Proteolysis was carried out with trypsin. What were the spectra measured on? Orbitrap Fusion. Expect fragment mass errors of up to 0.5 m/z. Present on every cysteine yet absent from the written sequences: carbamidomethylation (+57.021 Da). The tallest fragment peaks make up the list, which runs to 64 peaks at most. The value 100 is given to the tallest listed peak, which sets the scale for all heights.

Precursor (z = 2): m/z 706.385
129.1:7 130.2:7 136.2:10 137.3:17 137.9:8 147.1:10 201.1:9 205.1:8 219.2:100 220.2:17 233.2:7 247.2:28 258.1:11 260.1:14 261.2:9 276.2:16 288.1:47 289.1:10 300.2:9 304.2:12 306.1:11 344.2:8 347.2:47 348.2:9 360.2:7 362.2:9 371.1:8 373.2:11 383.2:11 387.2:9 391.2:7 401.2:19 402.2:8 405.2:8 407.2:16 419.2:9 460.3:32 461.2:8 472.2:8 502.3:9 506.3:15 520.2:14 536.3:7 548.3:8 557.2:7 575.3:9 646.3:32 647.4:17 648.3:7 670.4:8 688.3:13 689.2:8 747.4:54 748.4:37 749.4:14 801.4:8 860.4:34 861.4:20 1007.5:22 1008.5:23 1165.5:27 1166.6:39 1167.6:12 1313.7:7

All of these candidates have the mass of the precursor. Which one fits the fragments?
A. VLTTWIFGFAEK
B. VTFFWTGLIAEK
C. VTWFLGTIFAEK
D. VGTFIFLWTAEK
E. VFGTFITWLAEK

Option E: VFGTFITWLAEK.

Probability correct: 99%
Fragment ions:
  129.1 y1-H2O+
  130.2 y1-NH3+
  147.1 y1+
  219.2 a2+
  247.2 b2+
  258.1 y2-H2O+
  276.2 y2+ or a3+
  304.2 b3+
  347.2 y3+
  387.2 b4-H2O+
  405.2 b4+
  460.3 y4+
  461.2 y4+ isotope
  646.3 y5+
  747.4 y6+
  860.4 y7+
  861.4 y7+ isotope
  1007.5 y8+
  1165.5 y10+